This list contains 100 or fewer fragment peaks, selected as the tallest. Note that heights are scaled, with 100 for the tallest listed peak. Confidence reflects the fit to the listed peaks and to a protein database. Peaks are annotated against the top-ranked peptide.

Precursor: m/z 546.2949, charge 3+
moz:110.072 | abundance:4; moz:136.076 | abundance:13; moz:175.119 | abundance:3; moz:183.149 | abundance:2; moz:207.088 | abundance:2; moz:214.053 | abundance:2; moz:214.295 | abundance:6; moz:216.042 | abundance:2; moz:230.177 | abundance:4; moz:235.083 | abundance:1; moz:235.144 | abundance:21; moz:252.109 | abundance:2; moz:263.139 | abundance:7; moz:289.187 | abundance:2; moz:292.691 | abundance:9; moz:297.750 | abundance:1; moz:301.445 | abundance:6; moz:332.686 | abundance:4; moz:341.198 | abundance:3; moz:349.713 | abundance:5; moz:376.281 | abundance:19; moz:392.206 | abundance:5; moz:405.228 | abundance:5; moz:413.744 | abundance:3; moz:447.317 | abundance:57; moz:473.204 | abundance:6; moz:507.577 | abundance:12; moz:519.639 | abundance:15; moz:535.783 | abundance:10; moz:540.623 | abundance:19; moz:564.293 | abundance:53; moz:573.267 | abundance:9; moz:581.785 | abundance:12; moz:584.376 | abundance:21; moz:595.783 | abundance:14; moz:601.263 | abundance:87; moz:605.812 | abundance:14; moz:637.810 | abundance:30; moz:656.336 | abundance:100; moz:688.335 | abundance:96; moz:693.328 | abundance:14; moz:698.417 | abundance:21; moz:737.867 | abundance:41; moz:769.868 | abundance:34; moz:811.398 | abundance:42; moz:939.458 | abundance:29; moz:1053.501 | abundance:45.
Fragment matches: y1 +K(+229.16) = 376.281, y2 +A = 447.317, y3 +H = 584.376, y3^2 = 292.691, y4 +N = 698.417, y4^2 = 349.713, y5^2 +Q = 413.744, b1 +(+229.16)-Y(+79.97) = 473.204, b2 +Q = 601.263, b4 +PL = 811.398, b5 +Q = 939.458, b6 +N = 1053.501, b7^2 +H = 595.783, y4-NH3^2 = 341.198, y5-NH3^2 = 405.228, a2 = 573.267, precursor-NH3^3 = 540.623, int(NH) = 252.109, immonium H = 110.072, immonium Y = 136.076, immonium Y(ph) = 216.042
What it could be:
1) (+229.16)-Y(+79.97)QPLQNHAK(+229.16) (prob. 99%)
Modifications: a TMT 6/10/11-plex tag on the N-terminus, phosphorylation on Y1 and a TMT 6/10/11-plex tag on K9
Elemental formula: C65[13C]8H116N17[15N]2O21P
Precursor mass error: +5.4 ppm
Organism: Homo sapiens
Measured neutral mass: 1635.863 Da

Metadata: Organism(s): Homo sapiens. The sample: material: KRAS G12C lung cancer cell lines; genotype: KRAS G12C; extract: phosphotyrosine peptide enrichment (anti-pY-1000 and IMAC). Protein digestion was performed with trypsin. Measurements were performed with Q Exactive as the instrument.